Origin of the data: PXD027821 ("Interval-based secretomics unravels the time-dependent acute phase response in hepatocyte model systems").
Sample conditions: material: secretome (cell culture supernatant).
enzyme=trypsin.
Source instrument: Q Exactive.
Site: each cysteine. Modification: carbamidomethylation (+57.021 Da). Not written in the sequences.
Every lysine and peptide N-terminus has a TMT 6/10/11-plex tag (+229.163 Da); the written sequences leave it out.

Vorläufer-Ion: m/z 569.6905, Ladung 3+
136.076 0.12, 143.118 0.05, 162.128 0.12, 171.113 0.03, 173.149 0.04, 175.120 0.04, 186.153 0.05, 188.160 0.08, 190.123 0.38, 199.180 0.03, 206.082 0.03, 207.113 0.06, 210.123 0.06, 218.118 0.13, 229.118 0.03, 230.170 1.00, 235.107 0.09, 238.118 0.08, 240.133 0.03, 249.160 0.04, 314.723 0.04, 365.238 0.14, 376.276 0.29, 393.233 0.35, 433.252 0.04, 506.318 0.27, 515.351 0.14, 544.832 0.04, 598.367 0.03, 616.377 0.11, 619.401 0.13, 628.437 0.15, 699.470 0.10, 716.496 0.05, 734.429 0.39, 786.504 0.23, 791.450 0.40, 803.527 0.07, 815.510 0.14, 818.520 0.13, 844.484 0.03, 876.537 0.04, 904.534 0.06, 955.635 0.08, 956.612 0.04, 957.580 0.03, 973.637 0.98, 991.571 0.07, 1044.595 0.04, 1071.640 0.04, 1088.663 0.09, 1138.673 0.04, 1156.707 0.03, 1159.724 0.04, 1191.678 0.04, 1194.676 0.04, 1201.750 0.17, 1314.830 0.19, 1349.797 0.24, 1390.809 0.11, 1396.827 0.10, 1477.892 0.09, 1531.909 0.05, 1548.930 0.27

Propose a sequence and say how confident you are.
1. YILDGISALRK | near certain

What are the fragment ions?
136.076: imm. Y
143.118: internal GI-CO
171.113: internal GI
229.118: internal LD
230.170: intact tag
314.723: y(3)-NH3²⁺
365.238: a(1)
376.276: y(1)
393.233: b(1)
506.318: b(2)
515.351: y(2)-NH3
544.832: y(8)²⁺
619.401: b(3)
628.437: y(3)-NH3
699.470: y(4)-NH3
716.496: y(4)
734.429: b(4)
786.504: y(5)-NH3
791.450: b(5)
803.527: y(5)
876.537: a(6)
904.534: b(6)
956.612: y(7)-NH3
973.637: y(7)
991.571: b(7)
1044.595: b(8)-H2O
1071.640: y(8)-NH3
1088.663: y(8)
1201.750: y(9)
1314.830: y(10)

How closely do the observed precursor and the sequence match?
0.0 ppm, based on a calculated m/z of 569.6905.

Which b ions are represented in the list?
b1, b2, b3, b4, b5, b6 and b7.